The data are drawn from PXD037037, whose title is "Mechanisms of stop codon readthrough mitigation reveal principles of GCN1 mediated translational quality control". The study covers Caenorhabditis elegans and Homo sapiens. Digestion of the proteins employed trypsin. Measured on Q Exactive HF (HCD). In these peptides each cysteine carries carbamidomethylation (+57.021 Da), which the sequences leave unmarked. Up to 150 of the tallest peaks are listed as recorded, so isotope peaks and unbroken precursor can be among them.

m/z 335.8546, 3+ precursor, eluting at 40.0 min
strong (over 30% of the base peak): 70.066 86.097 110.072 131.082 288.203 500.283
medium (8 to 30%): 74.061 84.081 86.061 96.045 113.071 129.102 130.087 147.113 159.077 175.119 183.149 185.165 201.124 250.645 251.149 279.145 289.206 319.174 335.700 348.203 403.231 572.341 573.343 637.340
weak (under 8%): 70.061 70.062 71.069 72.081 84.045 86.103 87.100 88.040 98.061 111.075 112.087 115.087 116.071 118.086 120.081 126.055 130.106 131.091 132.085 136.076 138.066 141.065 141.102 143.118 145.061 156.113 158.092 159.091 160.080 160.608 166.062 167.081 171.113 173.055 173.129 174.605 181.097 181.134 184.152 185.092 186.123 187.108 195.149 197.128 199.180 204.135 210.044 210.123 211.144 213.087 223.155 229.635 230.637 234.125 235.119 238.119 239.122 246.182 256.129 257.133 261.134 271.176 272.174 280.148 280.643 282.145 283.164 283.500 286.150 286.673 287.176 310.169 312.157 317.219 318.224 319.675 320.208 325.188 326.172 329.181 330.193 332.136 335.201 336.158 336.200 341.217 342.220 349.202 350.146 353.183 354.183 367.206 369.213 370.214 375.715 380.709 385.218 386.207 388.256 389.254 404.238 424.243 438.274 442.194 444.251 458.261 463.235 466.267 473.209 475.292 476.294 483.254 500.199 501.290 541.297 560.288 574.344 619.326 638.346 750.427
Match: GTPIHPDIR 0.99
Chemical formula: C44H72N14O13 | Monoisotopic mass: 1004.5403 Da | Backbone bonds with an ion: 7 of 8 | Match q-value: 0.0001 | From protein: Puromycin-sensitive aminopeptidase (pam-1, Q4TT88) | Protein positions: 762-770 | Species: Caenorhabditis elegans | Precursor neutral mass: 1004.542 Da
Fragment ions:
175.119  y1
288.203  y2
403.231  y3
500.283  y4
250.645  y4++
637.340  y5
319.174  y5++
750.427  y6
375.715  y6++
424.243  y7++
283.164  y7+++
159.077  b2
256.129  b3
369.213  b4
158.092  y1-NH3
271.176  y2-NH3
385.218  y3-H2O
386.207  y3-NH3
483.254  y4-NH3
619.326  y5-H2O
310.169  y5-H2O++
367.206  y6-NH3++
141.065  b2-H2O
238.119  b3-H2O
131.082  a2
341.217  a4
183.149  internal-PI-CO
185.092  internal-PD-CO
211.144  internal-PI
213.087  internal-PD
223.155  internal-IH-CO
235.119  internal-HP
251.149  internal-IH
326.172  internal-PDI
348.203  internal-PIH
350.146  internal-HPD
70.066  imm. P
74.061  imm. T
86.097  imm. L/I
88.040  imm. D
110.072  imm. H
112.087  imm. R-NH3
71.069  imm. P isotope
87.100  imm. L/I isotope
111.075  imm. H isotope
132.085  a2 isotope
160.080  b2 isotope
184.152  internal-PI-CO isotope
239.122  b3-H2O isotope
257.133  b3 isotope
283.500  y7+++ isotope
289.206  y2 isotope
319.675  y5++ isotope
342.220  a4 isotope
404.238  y3 isotope
501.290  y4 isotope
638.346  y5 isotope